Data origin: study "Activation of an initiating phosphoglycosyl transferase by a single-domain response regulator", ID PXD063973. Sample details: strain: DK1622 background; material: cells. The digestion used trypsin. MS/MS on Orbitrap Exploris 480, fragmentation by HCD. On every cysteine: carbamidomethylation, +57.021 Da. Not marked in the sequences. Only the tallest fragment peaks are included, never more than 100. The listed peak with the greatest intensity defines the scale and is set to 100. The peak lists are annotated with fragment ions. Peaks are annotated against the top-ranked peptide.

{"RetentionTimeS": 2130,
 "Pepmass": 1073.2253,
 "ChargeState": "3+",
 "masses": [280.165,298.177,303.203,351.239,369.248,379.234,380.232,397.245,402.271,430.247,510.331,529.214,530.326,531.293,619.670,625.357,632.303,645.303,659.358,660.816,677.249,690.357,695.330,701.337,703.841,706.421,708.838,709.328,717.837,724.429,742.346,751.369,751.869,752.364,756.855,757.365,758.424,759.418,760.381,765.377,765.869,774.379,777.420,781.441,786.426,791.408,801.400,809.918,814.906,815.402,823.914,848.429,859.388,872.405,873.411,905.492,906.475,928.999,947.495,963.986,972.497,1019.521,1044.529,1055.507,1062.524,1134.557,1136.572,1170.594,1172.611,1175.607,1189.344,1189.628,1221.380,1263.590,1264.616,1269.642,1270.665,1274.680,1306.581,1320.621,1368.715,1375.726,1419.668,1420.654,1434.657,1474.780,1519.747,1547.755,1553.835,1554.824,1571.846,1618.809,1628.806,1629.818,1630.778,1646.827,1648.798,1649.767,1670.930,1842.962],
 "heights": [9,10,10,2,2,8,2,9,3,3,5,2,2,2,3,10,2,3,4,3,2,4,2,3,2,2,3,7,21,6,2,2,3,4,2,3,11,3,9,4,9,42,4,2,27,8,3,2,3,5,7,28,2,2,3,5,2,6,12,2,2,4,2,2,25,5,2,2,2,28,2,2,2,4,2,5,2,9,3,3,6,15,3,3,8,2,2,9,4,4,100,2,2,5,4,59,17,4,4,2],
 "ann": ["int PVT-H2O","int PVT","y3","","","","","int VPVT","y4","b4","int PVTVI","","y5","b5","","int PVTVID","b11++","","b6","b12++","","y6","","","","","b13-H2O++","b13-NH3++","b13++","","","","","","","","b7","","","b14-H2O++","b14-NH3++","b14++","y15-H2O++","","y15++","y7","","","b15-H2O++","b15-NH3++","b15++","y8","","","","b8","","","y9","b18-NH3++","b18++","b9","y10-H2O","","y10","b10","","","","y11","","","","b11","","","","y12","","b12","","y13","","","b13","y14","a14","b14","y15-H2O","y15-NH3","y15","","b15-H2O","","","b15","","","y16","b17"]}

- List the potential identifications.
  KIGMTQVFNDEGNLVPVTVIDVGTCQVVGK
Confidence: 0.99
Other possibilities: none

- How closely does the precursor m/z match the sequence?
  The error is +0.6 ppm, given a calculated m/z of 1073.2247.

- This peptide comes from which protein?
  Large ribosomal subunit protein uL3 (rplC, Q1D706), residues 8 to 37.